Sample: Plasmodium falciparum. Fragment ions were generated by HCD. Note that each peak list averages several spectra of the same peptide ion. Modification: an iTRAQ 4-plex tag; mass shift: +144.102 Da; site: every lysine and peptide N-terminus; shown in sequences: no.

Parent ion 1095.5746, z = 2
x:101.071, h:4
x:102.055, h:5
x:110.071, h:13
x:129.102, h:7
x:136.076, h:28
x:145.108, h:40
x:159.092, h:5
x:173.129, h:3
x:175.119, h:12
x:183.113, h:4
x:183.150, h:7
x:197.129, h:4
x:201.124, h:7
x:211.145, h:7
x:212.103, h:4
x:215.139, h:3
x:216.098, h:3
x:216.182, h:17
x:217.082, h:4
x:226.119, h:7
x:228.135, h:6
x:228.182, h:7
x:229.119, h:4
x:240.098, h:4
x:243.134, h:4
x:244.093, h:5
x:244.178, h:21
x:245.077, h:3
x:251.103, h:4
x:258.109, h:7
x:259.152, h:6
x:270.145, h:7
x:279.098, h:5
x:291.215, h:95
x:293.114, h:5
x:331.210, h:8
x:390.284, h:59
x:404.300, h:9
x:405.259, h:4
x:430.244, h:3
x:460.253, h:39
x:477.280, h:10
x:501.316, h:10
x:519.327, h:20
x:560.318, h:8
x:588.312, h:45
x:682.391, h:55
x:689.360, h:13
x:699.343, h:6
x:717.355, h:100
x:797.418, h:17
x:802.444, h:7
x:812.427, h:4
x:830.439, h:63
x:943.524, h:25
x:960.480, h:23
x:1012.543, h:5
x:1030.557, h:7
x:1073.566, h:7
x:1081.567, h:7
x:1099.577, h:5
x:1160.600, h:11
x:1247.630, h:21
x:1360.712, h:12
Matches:
#1 VSEQELLSSIYDYEVK (prob. 0.99)
Theoretical neutral mass: 2189.1347 Da; Explained intensity: 86%; Bonds covered: 15 of 15; Residues whose order the peaks leave open: none
Peak annotations:
mz,ion
717.355,b5+
291.215,y1+
830.439,b6+
390.284,y2+
682.391,y4+
588.312,b4+
145.108,whole tag
460.253,b3+
136.076,immonium Y
943.524,b7+
960.480,y6+
244.178,b1+
1247.630,y9+
519.327,y3+
216.182,a1+
797.418,y5+
689.360,a5+
1360.712,y10+
1160.600,y8+
501.316,y3-H2O+
331.210,b2+
560.318,a4+
1073.566,y7+
802.444,a6+
201.124,int(LS)
258.109,int(EQ)
1030.557,b8+
699.343,b5-H2O+
279.098,int(YD)
1099.577,b9-H2O+
1012.543,b8-H2O+
102.055,immonium E
293.114,int(YE)
240.098,int(EQ-H2O)
243.134,int(EL)
251.103,int(YD-CO)
229.119,int(EV)
101.071,immonium Q
812.427,b6-H2O+
183.113,int(LS-H2O)
217.082,int(SE)
173.129,int(LS-CO)
215.139,int(EL-CO)